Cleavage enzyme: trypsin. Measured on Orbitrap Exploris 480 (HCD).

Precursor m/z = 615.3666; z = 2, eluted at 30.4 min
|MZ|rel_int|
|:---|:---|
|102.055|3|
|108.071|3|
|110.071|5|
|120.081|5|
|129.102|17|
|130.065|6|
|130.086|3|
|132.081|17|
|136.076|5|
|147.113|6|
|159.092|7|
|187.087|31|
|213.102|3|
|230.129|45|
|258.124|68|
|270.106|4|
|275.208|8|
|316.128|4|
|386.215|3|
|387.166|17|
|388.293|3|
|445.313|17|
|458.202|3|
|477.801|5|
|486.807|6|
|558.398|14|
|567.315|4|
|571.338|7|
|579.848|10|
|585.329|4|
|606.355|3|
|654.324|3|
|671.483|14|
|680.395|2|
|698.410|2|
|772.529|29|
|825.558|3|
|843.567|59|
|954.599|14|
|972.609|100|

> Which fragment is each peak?
102.055: E immonium
129.102: y1-H2O
130.086: y1-NH3
147.113: y1
159.092: W immonium
230.129: a2
258.124: b2
275.208: y2
316.128: int(WE)
387.166: b3
388.293: y3
445.313: y4
458.202: b4
477.801: y9-H2O^2+
486.807: y9^2+
558.398: y5
571.338: y10-NH3^2+
579.848: y10^2+
606.355: precursor-H2O^2+
654.324: b6-H2O
671.483: y6
772.529: y7
825.558: y8-H2O
843.567: y8
954.599: y9-H2O
972.609: y9

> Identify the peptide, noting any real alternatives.
AWEATLLGLKK
Reliability: secure

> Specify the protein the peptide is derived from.
Verru_Chthon cassette protein A (Amuc_0172, B2ULX2), residues 1039 to 1049; it is shared, with other genes numbering 1.